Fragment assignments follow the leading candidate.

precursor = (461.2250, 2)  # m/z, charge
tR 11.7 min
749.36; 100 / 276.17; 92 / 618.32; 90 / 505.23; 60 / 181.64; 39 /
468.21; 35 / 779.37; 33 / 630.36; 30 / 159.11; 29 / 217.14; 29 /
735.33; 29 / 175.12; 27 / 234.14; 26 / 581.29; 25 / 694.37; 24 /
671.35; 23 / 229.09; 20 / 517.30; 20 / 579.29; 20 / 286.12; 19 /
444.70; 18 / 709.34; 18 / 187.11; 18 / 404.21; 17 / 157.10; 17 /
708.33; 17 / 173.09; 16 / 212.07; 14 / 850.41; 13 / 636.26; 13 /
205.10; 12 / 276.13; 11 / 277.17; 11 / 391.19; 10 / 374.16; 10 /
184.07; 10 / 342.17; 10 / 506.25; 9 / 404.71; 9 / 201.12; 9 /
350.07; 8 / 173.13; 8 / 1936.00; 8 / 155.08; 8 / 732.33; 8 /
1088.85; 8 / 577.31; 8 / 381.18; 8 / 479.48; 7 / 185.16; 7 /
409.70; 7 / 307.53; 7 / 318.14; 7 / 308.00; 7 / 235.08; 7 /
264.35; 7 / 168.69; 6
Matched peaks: 749.36 is y6+ | 276.17 is y2+ | 618.32 is y5+ | 505.23 is y4+ | 175.12 is y1+ | 286.12 is b3-H2O+ | 173.09 is b2+ | 850.41 is y7+ | 276.13 is a3+ | 391.19 is y3+ | 374.16 is y3-NH3+ | 155.08 is b2-H2O+ | 732.33 is y6-NH3+
Interpretation: ATMLNDTR
Posterior probability: 0.99
Molecular formula: C36H64N12O14S
Monoisotopic mass: 920.4386 Da
Matched intensity: 40%
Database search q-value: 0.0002
From protein: Regulator of V-ATPase in vacuolar membrane protein 1 (RAV1, P47104)
Species: Saccharomyces cerevisiae
Neutral mass: 920.435 Da
Residues whose order the peaks leave open: none
Probably mixed in: NNLLSSM(+15.99)K/2 at m/z 461.74, with 229.09 is b2+ | 342.17 is b3+ | 381.18 is y3+ | 468.21 is y4+ | 581.29 is y5+

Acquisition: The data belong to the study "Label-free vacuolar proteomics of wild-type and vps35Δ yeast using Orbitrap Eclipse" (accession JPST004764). The material is from Saccharomyces cerevisiae. Vacuole isolation from stationary-phase cells; digestion with the Preomics iST kit; label-free DDA on an Orbitrap Eclipse with FAIMS (-45/-65 V); Proteome Discoverer search against UniProt yeast, 1% FDR. Experimental condition: strain: BY4741; material: isolated vacuoles; genotype: vps35 deletion; time: stationary phase. Protein cleavage by trypsin. Tandem mass spectra were obtained on Orbitrap Eclipse by means of HCD fragmentation.